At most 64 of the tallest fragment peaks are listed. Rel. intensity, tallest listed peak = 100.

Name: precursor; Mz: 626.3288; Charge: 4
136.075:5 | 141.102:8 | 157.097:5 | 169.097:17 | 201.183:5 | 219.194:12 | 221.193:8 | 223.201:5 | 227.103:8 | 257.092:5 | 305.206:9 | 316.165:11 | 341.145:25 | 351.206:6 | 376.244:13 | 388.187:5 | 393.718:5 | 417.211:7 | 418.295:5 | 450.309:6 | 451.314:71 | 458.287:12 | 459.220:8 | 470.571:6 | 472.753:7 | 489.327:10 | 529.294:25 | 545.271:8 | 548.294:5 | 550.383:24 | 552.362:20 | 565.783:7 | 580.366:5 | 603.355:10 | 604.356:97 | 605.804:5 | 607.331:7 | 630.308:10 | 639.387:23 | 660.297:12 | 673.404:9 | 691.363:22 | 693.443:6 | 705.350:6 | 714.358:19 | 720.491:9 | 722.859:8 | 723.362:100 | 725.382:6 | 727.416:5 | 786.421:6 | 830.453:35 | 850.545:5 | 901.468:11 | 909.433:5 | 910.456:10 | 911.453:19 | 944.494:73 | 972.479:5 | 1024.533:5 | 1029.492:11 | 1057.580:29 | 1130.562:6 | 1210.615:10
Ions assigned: PA-CO internal at 141.102, PA internal at 169.097, PE internal at 227.103, PAF internal at 316.165, PEN internal at 341.145, b1 at 376.244, y4^2 at 393.718, PAFT internal at 417.211, y1 at 451.314, b2 at 489.327, PAFTGA internal at 545.271, y2 at 552.362, y8^2 at 565.783, b3 at 604.356, y9-H2O^2 at 630.308, y3 at 639.387, y11-CH4SO^2 at 691.363, y11-H2O^2 at 714.358, y11^2 at 723.362, y4 at 786.421, b5 at 830.453, y5 at 901.468, b6 at 944.494, y6 at 972.479, y7 at 1029.492, b7 at 1057.580, y8 at 1130.562
Candidate peptides:
* (+304.21)-ALDPENLPAFTGADM(+15.99)STK(+304.21): 99%
Formula: C95[13C]14H176N26[15N]2O36S
Monoisotopic mass: 2501.2933 Da
Precursor mass error: -2.9 ppm
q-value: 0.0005
Protein: Pyridine nucleotide-disulfide oxidoreductase domain-containing protein 1 (PTTT1_LOCUS9729, A0A8J9TG59)
Position in protein: 338-355
Residues whose order the peaks leave open: P4-E5, P8-F10

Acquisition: Biological source: Phaeodactylum tricornutum. Sample conditions: material: cells. Proteolysis was carried out with trypsin. Instrument of acquisition: LTQ Orbitrap Velos.